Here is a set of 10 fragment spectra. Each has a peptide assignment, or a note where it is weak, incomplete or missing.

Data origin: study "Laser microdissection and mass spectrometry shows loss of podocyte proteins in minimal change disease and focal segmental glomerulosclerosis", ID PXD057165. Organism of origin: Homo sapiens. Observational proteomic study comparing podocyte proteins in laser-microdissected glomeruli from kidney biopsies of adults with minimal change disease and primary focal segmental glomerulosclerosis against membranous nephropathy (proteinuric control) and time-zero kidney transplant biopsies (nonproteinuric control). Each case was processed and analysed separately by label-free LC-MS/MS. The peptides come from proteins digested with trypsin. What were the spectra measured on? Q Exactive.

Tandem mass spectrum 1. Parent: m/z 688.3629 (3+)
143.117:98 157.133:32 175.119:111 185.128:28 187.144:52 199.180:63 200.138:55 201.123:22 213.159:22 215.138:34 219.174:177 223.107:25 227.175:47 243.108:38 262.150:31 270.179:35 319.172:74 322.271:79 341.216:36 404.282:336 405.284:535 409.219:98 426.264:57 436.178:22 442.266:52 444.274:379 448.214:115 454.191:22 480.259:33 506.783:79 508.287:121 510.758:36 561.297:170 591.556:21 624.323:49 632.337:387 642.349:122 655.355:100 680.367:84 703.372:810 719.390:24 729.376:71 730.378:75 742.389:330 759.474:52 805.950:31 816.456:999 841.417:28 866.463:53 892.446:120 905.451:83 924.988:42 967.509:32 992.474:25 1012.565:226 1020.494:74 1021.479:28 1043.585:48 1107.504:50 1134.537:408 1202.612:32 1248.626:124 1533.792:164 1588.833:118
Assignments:
y1 +R: 175.12
y2 +S: 262.15
y3 +G: 319.17
y4 +E: 448.21
y5 +I: 561.30
y6 +A: 632.34
y7 +A: 703.37
y8 +L: 816.46
y10 +NI: 1043.59
b4: 442.27
b6 +AE: 642.35
b7 +S: 729.38
b8 +Y: 892.45
b9 +Q: 1020.49
b9++: 510.76
b10 +N: 1134.54
b11++ +I: 624.32
internal IA-CO: 157.13
internal IA: 185.13
internal IL-CO: 199.18
internal IL: 227.18
internal QN: 243.11
internal NIL: 341.22
Best hit: GEK[+14.0157]IAESYQNILAAIEGSR
Confidence in the match: 70%
Not ruled out: GE[+14.0157]KIAESYQNILAAIEGSR [15%]
The doubt is over which residue is modified.

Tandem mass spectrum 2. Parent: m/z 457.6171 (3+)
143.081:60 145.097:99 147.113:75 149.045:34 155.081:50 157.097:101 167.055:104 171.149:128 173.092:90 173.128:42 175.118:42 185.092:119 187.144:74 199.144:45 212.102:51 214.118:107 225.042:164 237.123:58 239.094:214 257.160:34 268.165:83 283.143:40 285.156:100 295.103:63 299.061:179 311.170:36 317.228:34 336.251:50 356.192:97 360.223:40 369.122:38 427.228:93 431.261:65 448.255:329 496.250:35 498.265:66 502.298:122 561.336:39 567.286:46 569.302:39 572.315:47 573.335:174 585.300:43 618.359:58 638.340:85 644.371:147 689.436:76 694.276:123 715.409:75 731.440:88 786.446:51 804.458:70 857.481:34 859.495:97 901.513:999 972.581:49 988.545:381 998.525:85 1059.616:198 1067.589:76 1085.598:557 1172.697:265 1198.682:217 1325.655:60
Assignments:
y1 +R: 175.12
y2 +K[+14.0157]: 317.23
y5 +TAE: 618.36
y6 +L: 731.44
y7 +Q: 859.50
y8 +L: 972.58
y9 +S: 1059.62
y10 +I: 1172.70
b2 +VV: 199.14
a2: 171.15
Best hit: VVISLQLTAEK[+14.0157]R
Confidence in the match: 40%
Not ruled out: n/a

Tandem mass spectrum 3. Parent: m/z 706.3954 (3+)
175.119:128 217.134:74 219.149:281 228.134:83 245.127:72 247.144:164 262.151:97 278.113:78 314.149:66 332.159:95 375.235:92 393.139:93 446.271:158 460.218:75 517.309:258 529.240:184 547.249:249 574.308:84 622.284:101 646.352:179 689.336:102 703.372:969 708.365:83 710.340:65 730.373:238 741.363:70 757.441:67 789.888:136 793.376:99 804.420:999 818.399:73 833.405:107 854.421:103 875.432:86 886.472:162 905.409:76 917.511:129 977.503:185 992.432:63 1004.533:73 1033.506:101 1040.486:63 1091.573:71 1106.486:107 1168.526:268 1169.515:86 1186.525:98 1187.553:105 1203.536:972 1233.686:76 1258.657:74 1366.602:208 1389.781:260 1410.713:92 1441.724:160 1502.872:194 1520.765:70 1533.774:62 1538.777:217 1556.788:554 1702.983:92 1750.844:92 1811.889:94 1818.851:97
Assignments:
y11: 1233.69
y13 +GV: 1389.78
y14 +I: 1502.87
y16 +SL: 1702.98
Best hit: VNNSSLIGVGYTQTLR[+14.0157]PGVK
Confidence in the match: 20%
Not ruled out: VNNSSLIGVGYTQTLRPGVK[+14.0157] [15%]
The doubt is over which residue is modified.

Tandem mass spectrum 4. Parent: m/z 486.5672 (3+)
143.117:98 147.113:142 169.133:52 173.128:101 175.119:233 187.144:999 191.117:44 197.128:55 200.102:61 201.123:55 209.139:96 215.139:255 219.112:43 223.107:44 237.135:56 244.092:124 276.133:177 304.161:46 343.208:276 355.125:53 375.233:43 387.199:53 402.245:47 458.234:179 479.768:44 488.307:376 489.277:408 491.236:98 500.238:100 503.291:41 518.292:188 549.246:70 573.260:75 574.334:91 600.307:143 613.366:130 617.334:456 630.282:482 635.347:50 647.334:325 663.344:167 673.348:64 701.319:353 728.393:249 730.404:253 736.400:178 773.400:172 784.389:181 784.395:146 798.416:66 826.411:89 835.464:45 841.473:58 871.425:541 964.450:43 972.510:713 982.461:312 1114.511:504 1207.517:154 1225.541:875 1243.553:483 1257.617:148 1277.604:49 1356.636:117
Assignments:
y1 +R: 175.12
y2 +E: 304.16
y4 +TL: 518.29
y5 +E: 647.33
y6 +H: 784.40
y7 +S: 871.43
y9 +N[+0.9840]Q: 1114.51
y10 +E: 1243.55
y11 +L: 1356.64
b2 +TL: 215.14
y8-NH3: 982.46
y8-H2O++: 491.24
y9-NH3++: 549.25
y10-H2O: 1225.54
b2-H2O: 197.13
a2: 187.14
internal N[+0.9840]Q: 244.09
Best hit: TLEN[+0.9840]QSHETLER
Confidence in the match: 95%
Not ruled out: n/a

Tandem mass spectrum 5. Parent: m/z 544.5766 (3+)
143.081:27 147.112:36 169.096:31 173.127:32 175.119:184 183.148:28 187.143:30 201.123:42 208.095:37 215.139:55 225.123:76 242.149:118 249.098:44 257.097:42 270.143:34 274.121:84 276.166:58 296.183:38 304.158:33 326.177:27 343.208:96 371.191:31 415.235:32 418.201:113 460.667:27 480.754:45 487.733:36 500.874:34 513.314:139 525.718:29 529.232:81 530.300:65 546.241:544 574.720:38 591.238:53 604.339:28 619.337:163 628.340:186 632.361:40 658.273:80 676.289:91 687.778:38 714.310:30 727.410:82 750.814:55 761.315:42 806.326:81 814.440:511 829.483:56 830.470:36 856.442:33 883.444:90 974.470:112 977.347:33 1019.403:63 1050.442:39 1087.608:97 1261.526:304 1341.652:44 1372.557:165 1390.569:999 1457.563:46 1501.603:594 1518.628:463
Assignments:
y1 +R: 175.12
y2 +E: 304.16
y3 +N: 418.20
y5 +EE: 676.29
y9++: 574.72
y10 +L: 1261.53
y11 +E: 1390.57
y12 +Q: 1518.63
b2 +LQ: 242.15
b3 +E: 371.19
y4-H2O: 529.23
y5-H2O: 658.27
y11-H2O: 1372.56
y12-NH3: 1501.60
y12-H2O++: 750.81
b2-NH3: 225.12
Best hit: LQELEGTYEENER + a sodium ion in place of a proton (+21.982 Da) (site open)
Confidence in the match: 90%
Not ruled out: n/a

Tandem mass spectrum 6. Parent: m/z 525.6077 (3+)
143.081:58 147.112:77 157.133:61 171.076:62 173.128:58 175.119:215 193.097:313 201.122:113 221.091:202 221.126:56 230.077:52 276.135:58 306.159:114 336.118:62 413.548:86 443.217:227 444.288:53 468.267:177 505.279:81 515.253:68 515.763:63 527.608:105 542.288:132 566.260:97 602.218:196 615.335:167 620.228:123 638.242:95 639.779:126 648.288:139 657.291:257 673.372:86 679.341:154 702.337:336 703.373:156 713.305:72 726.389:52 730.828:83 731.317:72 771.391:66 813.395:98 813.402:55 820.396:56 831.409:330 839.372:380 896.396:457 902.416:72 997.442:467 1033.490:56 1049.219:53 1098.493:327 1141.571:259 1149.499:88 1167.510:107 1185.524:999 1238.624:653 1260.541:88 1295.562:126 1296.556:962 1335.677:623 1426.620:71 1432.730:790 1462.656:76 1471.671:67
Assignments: no assignments
Best hit: no confident match

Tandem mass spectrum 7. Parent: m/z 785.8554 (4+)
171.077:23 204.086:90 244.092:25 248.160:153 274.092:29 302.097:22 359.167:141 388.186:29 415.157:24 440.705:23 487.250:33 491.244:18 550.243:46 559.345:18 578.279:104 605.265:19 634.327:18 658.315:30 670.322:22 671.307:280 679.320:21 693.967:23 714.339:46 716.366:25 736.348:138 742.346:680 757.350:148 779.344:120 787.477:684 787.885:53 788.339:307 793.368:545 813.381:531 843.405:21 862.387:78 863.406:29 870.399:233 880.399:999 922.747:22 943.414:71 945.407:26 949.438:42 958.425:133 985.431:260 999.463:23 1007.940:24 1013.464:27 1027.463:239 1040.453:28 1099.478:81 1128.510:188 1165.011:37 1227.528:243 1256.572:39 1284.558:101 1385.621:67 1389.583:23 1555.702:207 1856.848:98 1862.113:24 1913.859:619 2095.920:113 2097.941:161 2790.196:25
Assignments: no assignments
Best hit: no confident match

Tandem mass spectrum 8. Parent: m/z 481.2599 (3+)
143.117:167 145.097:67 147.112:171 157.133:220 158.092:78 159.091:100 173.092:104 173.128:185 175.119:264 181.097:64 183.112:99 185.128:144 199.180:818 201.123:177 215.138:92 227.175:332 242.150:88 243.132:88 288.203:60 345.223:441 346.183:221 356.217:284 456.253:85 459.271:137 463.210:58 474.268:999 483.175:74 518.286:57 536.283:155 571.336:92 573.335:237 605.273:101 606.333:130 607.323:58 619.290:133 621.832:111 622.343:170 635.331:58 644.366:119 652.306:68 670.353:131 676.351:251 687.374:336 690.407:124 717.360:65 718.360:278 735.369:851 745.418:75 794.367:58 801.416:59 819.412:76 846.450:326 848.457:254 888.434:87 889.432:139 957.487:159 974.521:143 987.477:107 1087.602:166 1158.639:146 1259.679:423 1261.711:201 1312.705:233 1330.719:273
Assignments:
y1 +R: 175.12
y2 +L: 288.20
y3 +G: 345.22
y4 +E: 474.27
y5 +V: 573.34
y6 +N: 687.37
y9 +N[+0.9840]GQ: 987.48
b2 +LI: 227.18
b3 +E: 356.22
y1-NH3: 158.09
y4-H2O: 456.25
y6-NH3: 670.35
a2: 199.18
Best hit: LIEVN[+0.9840]GQNVEGLR
Confidence in the match: 95%
Not ruled out: n/a

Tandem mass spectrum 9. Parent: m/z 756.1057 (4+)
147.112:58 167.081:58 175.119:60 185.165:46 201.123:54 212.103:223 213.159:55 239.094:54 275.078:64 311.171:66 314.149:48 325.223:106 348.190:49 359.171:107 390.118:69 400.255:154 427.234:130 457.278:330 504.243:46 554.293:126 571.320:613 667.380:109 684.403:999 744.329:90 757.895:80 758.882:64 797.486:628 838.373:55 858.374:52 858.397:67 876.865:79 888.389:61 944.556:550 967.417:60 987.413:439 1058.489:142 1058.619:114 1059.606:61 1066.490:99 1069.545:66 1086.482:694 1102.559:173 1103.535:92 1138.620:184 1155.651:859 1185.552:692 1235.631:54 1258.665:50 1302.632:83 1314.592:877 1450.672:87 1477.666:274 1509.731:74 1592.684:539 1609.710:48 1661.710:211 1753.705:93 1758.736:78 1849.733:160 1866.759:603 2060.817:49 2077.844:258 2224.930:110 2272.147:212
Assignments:
y1 +K: 147.11
y3 +PK[+27.9949]: 400.26
y4 +G: 457.28
y5 +N: 571.32
y6 +I: 684.40
y7 +I: 797.49
y8 +F: 944.56
y10 +PN: 1155.65
b6: 744.33
b7 +N: 858.37
b8 +E: 987.41
b9 +V: 1086.48
b10 +V: 1185.55
b11 +E: 1314.59
b12 +Y: 1477.67
b13 +D: 1592.68
b14++ +C[+57.0215]: 876.87
b15 +N: 1866.76
b17 +PN: 2077.84
b18 +F: 2224.93
y5-NH3: 554.29
y6-NH3: 667.38
y10-NH3: 1138.62
b15-NH3: 1849.73
b17-NH3: 2060.82
a9: 1058.49
internal NP: 212.10
internal GPK[+27.9949]: 311.17
internal PNF: 359.17
Best hit: KEEYGHNEVVEYDC[+57.0215]NPNFIINGPK[+27.9949]K
Confidence in the match: 90%
Not ruled out: n/a

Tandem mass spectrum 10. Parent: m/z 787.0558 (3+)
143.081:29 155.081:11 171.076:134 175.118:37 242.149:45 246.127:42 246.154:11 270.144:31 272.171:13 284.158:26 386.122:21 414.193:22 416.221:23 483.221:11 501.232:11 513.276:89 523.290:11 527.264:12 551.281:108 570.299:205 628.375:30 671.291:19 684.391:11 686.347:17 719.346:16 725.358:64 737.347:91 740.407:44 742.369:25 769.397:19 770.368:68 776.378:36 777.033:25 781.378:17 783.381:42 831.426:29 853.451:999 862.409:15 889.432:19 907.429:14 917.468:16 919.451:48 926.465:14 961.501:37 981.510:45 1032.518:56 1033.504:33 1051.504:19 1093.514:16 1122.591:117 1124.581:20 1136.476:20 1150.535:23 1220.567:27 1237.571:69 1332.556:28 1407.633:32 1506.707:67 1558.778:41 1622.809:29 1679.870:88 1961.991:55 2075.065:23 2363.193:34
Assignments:
y1 +R: 175.12
y2 +A: 246.15
y4 +P[+15.9949]G: 416.22
y5 +P: 513.28
y6 +G: 570.30
y8 +GI: 740.41
y9 +P[+15.9949]: 853.45
y12 +P[+15.9949]GV: 1122.59
y18: 1622.81
b8: 737.35
b12: 1093.51
b13 +G: 1150.54
b14 +S: 1237.57
b16 +P[+15.9949]G: 1407.63
b17 +V: 1506.71
precursor-NH3+++: 781.38
internal P[+15.9949]G-CO: 143.08
internal GP: 155.08
internal P[+15.9949]G: 171.08
internal P[+15.9949]GV: 270.14
internal P[+15.9949]GL: 284.16
internal P[+15.9949]GSVGS: 501.23
internal P[+15.9949]GPP[+15.9949]GL: 551.28
Best hit: GEP[+15.9949]GPP[+15.9949]GLP[+15.9949]GSVGSP[+15.9949]GVP[+15.9949]GIGPP[+15.9949]GAR
Confidence in the match: 65%
Not ruled out: GEPGP[+15.9949]P[+15.9949]GLP[+15.9949]GSVGSP[+15.9949]GVP[+15.9949]GIGPP[+15.9949]GAR [5%]
The doubt is over which residue is modified.